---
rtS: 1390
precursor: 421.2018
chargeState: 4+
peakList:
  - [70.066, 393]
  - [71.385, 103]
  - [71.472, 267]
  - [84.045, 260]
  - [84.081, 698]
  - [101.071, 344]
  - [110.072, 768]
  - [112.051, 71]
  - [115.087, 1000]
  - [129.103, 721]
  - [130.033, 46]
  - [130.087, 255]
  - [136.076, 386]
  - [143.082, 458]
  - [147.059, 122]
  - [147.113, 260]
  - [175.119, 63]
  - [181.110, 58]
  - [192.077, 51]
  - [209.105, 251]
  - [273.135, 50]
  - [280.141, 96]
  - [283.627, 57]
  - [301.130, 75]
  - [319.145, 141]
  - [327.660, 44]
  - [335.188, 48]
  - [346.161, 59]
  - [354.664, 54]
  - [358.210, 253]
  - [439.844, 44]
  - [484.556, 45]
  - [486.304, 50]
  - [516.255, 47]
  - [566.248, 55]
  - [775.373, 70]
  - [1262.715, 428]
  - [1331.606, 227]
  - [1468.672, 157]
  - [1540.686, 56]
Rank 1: AAAHHYGAQC[Propionamide]DKPNK (99%)
Chemical formula: C71H108N24O22S
Monoisotopic mass: 1680.7791 Da
Mass error: -0.6 ppm
Share of listed intensity explained: 81%
Bond coverage: 9 of 14
Source protein: NADH dehydrogenase [ubiquinone] 1 alpha subcomplex subunit 8 (NDUFA8, P51970)
Location: 27-41
Species: Homo sapiens
Peak labels:
70.066,imm(P)
84.045,imm(Q-NH3)
84.081,imm(K-NH3)
101.071,imm(Q)
110.072,imm(H)
115.087,a2
129.103,y1-H2O
130.087,y1-NH3
136.076,imm(Y)
143.082,b2
147.113,y1
181.110,internal AH-CO
209.105,internal AH
273.135,internal HY-CO
280.141,internal AAH
301.130,internal HY
346.161,internal AHH
354.664,b7^2+
358.210,y3
486.304,y4
516.255,y9^2+
775.373,y6
1331.606,y11
1468.672,y12

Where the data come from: The sample was prepared from Homo sapiens. Proof-of-concept study creating L-DOPA-containing peptides by enzymatic tyrosinase conversion of a whole-proteome digest, to support detection of L-DOPA misincorporation into proteins. A pooled digest of untreated SH-SY5Y neuroblastoma cells was analysed unconverted and after tyrosinase conversion at three enzyme-to-peptide ratios. Experimental condition: strain: SH-SY5Y; material: cell lysate tryptic digest (pooled, untreated cells); treatment: none (unconverted control digest); dose: none. The peptides come from proteins digested with trypsin. Instrument for these spectra: Q Exactive.